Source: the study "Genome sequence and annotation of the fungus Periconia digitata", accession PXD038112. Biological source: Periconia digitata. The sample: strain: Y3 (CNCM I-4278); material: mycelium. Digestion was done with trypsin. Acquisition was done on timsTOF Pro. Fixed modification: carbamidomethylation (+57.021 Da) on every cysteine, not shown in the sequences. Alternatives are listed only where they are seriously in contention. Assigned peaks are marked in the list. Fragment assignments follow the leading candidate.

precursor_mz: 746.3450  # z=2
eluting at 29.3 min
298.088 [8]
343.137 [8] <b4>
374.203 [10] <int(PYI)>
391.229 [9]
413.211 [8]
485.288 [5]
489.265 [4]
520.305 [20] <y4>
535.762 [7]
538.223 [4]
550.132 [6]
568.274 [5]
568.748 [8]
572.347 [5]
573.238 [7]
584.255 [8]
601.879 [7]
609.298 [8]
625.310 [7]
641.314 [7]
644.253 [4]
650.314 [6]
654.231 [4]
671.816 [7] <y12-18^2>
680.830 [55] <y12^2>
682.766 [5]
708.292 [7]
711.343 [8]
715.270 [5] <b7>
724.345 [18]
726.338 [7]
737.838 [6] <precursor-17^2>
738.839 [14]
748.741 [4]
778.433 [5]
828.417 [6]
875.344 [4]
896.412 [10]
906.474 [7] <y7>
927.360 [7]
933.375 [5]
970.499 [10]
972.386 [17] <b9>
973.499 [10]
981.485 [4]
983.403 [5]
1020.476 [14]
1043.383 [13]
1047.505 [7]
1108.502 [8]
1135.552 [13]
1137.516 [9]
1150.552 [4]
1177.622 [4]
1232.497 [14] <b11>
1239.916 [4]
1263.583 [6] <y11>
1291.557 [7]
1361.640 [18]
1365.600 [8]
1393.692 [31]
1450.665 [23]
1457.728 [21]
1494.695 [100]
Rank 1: MPGGNEEAWPYIK (prob. 99%)
Modifications: none | Calculated monoisotopic mass: 1490.6864 Da | Error: -7.3 ppm | Explained intensity: 23% | Bonds covered: 7 of 12 | Protein: 6-phosphogluconate dehydrogenase, decarboxylating (PDIGIT_LOCUS8259, A0A9W4XRT0) | Residues: 146-158 | Observed mass: 1490.675 Da